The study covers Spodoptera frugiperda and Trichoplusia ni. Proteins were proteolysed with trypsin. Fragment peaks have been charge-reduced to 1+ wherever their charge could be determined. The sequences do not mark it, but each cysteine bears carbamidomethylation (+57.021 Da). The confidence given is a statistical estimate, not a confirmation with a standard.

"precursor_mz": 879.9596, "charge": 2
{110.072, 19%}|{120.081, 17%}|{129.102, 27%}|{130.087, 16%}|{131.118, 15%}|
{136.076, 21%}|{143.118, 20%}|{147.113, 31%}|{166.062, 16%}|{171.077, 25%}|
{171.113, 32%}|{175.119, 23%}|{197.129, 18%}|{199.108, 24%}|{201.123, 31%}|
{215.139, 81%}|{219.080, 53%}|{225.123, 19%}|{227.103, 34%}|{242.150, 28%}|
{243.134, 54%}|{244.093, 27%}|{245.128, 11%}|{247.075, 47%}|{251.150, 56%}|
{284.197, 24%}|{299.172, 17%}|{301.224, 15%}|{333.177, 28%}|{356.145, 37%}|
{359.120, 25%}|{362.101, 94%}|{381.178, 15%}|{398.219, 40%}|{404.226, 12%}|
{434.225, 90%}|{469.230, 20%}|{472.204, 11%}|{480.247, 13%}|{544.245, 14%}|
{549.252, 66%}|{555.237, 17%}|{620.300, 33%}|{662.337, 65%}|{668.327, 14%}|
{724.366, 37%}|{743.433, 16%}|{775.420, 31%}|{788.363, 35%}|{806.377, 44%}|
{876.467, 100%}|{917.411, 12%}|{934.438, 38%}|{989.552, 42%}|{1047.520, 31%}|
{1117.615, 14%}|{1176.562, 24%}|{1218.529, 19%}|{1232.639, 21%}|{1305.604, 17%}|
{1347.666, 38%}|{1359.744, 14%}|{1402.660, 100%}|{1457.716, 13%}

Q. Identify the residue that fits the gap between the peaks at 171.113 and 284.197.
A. Gap: 113.084 | Match: leucine or isoleucine (L/I) | Residue mass: 113.084

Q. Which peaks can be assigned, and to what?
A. 147.113 [y1 +K], 333.177 [y3 +GE], 434.225 [y4 +T], 549.252 [y5 +D], 662.337 [y6 +I], 775.420 [y7 +I], 876.467 [y8 +T], 989.552 [y9 +I], 1117.615 [y10 +Q], 1232.639 [y11 +D], 1347.666 [y12 +D], 171.113 [b2 +LG], 284.197 [b3 +L], 129.102 [y1-H2O], 130.087 [y1-NH3], 1457.716 [y13-H2O], 143.118 [a2], 299.172 [internal-GLQ], 359.120 [internal-QDD], 472.204 [internal-LQDD]

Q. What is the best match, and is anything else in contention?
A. LGLQDDQITIIDTGEK - secure

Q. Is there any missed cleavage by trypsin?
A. Count: 0.